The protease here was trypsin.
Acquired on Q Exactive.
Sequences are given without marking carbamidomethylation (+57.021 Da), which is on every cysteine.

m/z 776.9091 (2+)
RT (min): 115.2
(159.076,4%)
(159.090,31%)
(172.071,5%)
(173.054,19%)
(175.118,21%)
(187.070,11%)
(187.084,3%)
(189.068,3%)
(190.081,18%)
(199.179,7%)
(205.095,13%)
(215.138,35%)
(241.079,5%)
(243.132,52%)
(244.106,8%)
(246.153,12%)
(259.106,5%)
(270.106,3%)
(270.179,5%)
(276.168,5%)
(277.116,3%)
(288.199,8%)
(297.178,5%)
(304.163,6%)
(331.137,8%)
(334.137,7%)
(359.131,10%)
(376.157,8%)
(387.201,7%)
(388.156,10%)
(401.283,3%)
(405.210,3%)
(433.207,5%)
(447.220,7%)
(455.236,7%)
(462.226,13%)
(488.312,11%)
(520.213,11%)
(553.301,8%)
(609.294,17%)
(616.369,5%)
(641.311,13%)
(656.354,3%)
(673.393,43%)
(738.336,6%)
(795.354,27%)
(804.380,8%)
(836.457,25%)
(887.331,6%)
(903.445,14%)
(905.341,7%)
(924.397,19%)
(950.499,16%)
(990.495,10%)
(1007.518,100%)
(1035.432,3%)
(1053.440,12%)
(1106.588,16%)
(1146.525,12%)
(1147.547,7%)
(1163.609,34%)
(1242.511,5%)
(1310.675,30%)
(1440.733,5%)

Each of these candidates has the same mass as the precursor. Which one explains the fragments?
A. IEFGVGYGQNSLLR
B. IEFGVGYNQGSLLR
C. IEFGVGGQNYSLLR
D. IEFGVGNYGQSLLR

(D)
Ion types: b and y; matched: 11 for A, 12 for B, 11 for C and 14 for D.

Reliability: 0.99
Annotated peaks: [(175.118, "y1"), (288.199, "y2"), (401.283, "y3"), (488.312, "y4"), (616.369, "y5"), (673.393, "y6"), (836.457, "y7"), (950.499, "y8"), (1007.518, "y9"), (1106.588, "y10"), (1163.609, "y11"), (1310.675, "y12"), (243.132, "b2"), (447.220, "b4"), (990.495, "y9-17"), (215.138, "a2"), (172.071, "int(GN)"), (205.095, "int(FG)"), (259.106, "int(EF-18)"), (277.116, "int(EF)"), (304.163, "int(FGV)"), (334.137, "int(EFG)"), (433.207, "int(EFGV)")]
Further peaks fit a co-eluting peptide: AFVHWYVGEGMEEGEFSEAR [z=3] - y2 246.153, b4 455.236, y4 462.226, y5 609.294, b5 641.311, y6 738.336, y7 795.354, b6 804.380, b7 903.445, y8 924.397, y9 1053.440, b10 1146.525